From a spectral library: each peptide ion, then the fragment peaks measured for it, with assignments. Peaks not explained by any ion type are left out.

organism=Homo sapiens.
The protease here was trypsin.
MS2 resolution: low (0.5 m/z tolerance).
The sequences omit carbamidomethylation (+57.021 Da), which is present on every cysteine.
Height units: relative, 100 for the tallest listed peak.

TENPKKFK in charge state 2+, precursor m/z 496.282
129.12=72 <y(1)-H2O>
147.12=32 <y(1)>
203.09=100 <a(2)>
231.09=94 <b(2)>
276.12=10 <y(2)-H2O>
294.19=22 <y(2)>
324.22=13 <y(5)++>
345.13=16 <b(3)>
381.42=67 <y(6)++>
422.23=23 <y(3)>
445.71=15 <y(7)++>
487.25=68 <prec-H2O++>
550.30=12 <y(4)>
647.34=92 <y(5)>
648.34=29 <y(5) M+1>
698.32=16 <b(6)>
744.36=20 <y(6)-NH3>
761.36=61 <y(6)>
762.36=28 <y(6) M+1>
845.37=16 <b(7)>
Chance of being right: 0.99

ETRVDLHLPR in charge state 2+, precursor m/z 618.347
175.07=37 <y(1)>
213.11=17 <b(2)-H2O>
255.15=17 <y(2)-NH3>
272.19=24 <y(2)>
553.81=100 <y(9)++>
601.19=48 <b(5)>
609.23=76 <prec-H2O++>
635.33=38 <y(5)>
636.24=18 <y(5) M+1>
849.40=17 <y(7)>
964.44=17 <b(8)>
Chance of being right: 0.99